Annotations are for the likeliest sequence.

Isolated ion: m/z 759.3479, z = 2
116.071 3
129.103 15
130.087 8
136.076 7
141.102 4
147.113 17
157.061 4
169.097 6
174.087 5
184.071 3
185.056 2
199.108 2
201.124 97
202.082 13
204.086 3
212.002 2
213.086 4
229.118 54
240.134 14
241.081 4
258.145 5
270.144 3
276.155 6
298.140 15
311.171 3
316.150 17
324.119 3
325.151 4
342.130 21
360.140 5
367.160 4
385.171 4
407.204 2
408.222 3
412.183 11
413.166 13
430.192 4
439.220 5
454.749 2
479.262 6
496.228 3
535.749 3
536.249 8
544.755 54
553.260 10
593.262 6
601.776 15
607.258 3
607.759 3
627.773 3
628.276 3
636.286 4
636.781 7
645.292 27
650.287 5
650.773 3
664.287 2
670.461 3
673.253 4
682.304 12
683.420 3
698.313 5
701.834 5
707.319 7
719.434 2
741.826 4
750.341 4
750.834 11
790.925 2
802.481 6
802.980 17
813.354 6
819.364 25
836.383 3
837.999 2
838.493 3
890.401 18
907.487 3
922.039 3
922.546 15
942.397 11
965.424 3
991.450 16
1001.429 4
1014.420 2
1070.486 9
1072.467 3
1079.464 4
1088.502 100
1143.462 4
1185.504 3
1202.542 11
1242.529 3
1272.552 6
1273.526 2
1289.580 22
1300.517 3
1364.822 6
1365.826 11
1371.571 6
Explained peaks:
m/z 147.113: y1 +K
m/z 276.155: y2 +E
m/z 439.220: y3 +Y
m/z 553.260: y4 +N
m/z 682.304: y5 +E
m/z 819.364: y6 +H
m/z 890.401: y7 +A
m/z 991.450: y8 +T
m/z 496.228: y8++
m/z 1088.502: y9 +P
m/z 544.755: y9++
m/z 1202.542: y10 +N
m/z 601.776: y10++
m/z 1289.580: y11 +S
m/z 645.292: y11++
m/z 701.834: y12++ +I
m/z 229.118: b2 +DI
m/z 316.150: b3 +S
m/z 430.192: b4 +N
m/z 836.383: b8
m/z 965.424: b9 +E
m/z 1242.529: b11 +NY
m/z 1371.571: b12 +E
m/z 129.103: y1-H2O
m/z 130.087: y1-NH3
m/z 258.145: y2-H2O
m/z 664.287: y5-H2O
m/z 1070.486: y9-H2O
m/z 535.749: y9-H2O++
m/z 593.262: y10-NH3++
m/z 1272.552: y11-NH3
m/z 636.286: y11-H2O++
m/z 636.781: y11-NH3++
m/z 298.140: b3-H2O
m/z 412.183: b4-H2O
m/z 413.166: b4-NH3
m/z 201.124: a2
m/z 750.341: parent-H2O++
m/z 750.834: parent-NH3++
m/z 174.087: int(SN-CO)
m/z 184.071: int(SN-H2O)
m/z 199.108: int(PT)
m/z 202.082: int(SN)
m/z 270.144: int(PTA)
m/z 407.204: int(PTAH)
m/z 536.249: int(PTAHE)
m/z 650.287: int(PTAHEN)
m/z 136.076: imm. Y
Candidate peptides:
1) DISNPTAHENYEK: 0.99
Intensity explained: 74% | Cleavages seen: 12 of 12 | Taxon: Homo sapiens | Neutral mass: 1516.681 Da | Residues whose order the peaks leave open: none

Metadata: The sample derives from Homo sapiens. Breast milk peptide extracts analysed by HPLC-high resolution MS/MS on a Q Exactive instrument; peptides matched to bovine milk proteins. For these spectra the fragmentation method was HCD.